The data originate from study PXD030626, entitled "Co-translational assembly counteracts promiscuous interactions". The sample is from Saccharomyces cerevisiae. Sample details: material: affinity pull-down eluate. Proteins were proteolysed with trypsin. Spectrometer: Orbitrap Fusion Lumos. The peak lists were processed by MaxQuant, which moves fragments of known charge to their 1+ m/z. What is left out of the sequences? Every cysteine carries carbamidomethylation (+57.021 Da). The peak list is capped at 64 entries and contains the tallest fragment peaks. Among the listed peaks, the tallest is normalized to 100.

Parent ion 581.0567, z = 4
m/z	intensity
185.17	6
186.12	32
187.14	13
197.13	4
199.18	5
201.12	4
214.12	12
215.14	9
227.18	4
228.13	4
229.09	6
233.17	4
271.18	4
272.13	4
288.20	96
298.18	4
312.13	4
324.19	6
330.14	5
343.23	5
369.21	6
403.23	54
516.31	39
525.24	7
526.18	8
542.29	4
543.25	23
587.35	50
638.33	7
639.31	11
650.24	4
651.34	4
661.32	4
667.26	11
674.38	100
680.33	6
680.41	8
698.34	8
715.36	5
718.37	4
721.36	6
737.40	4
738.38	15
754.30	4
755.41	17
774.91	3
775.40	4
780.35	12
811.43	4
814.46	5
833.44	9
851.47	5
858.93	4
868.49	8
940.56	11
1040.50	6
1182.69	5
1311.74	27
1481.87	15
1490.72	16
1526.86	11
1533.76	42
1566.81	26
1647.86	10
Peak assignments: 288.20: y2 +LR, 403.23: y3 +D, 516.31: y4 +L, 587.35: y5 +A, 674.38: y6 +S, 1040.50: y9 +ND[+23.9581]L, 1566.81: y14, 833.44: y15^2 +V, 214.12: b2 +NV, 543.25: b5 +NNT, 755.41: b7 +LV, 868.49: b8 +I, 271.18: y2-NH3, 718.37: y13-H2O^2, 775.40: y14-NH3^2, 525.24: b5-H2O, 638.33: b6-H2O, 639.31: b6-NH3, 737.40: b7-H2O, 738.38: b7-NH3, 851.47: b8-NH3, 186.12: a2, 187.14: int(TL-CO), 197.13: int(TL-H2O), 199.18: int(IL-CO), 201.12: int(LS), 215.14: int(TL), 227.18: int(IL), 228.13: int(LN), 229.09: int(NN), 312.13: int(NNT-H2O), 330.14: int(NNT)
Proposed sequence: NVNNTLVILNSVNDLSALDLR plus an aluminium ion in place of three protons (+23.958 Da), site not determined (highly likely, 90%)
Species: Saccharomyces cerevisiae
Observed mass: 2320.198 Da